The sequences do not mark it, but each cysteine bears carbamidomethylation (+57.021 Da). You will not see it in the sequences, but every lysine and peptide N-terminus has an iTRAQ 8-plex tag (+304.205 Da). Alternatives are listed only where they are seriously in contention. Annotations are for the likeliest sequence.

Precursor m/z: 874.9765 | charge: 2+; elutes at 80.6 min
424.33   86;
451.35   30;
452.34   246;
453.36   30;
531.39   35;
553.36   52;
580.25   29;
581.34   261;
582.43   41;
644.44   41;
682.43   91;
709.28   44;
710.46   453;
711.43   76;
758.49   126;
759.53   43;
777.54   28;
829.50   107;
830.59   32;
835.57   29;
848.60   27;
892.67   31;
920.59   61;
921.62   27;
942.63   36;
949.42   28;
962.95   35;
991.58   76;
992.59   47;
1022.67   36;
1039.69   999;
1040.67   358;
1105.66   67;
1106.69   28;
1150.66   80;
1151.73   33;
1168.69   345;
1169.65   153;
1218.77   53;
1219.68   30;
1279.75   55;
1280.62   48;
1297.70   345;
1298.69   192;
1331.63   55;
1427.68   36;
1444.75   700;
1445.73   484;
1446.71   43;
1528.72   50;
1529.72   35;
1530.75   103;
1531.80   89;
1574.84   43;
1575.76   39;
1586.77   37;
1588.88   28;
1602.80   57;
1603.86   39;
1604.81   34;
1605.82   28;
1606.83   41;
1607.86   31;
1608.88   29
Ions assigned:
y(4) 531.39
y(5) +L 644.44
y(6) +N 758.49
y(7) +A 829.50
y(8) +L 942.63
y(9) +P 1039.69
y(10) +E 1168.69
y(11) +E 1297.70
b(1) +F 452.34
b(2) +E 581.34
b(3) +E 710.46
b(5) +PL 920.59
b(6) +A 991.58
b(7) +N 1105.66
b(8) +L 1218.77
b(11) +LNE 1574.84
y(9)-NH3 1022.67
y(10)-H2O 1150.66
y(11)-H2O 1279.75
a(1) 424.33
a(2) 553.36
a(3) 682.43
a(5) 892.67
b(1) M+1 453.36
b(2) M+1 582.43
b(3) M+1 711.43
y(6) M+1 759.53
y(7) M+1 830.59
b(5) M+1 921.62
b(6) M+1 992.59
y(9) M+1 1040.67
b(7) M+1 1106.69
y(10) M+1 1169.65
b(8) M+1 1219.68
y(11) M+1 1298.69
b(11) M+1 1575.76
Candidate sequences:
1. FEEPLANLLNER | very high
Mass error: -1.5 ppm
Intensity explained: 68%
Bonds covered: 9 of 11
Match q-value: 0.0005
Neutral mass: 1747.938 Da
Residues whose order the peaks leave open: L9-E11

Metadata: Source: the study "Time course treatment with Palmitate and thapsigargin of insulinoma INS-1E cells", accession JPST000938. This one is from Rattus rattus. Sample conditions: material: INS-1E insulinoma cells; strain: INS-1E. The protein sample was treated with trypsin for digestion. These are CID spectra acquired on LTQ Orbitrap Velos. Expect fragment mass errors of up to 0.5 m/z.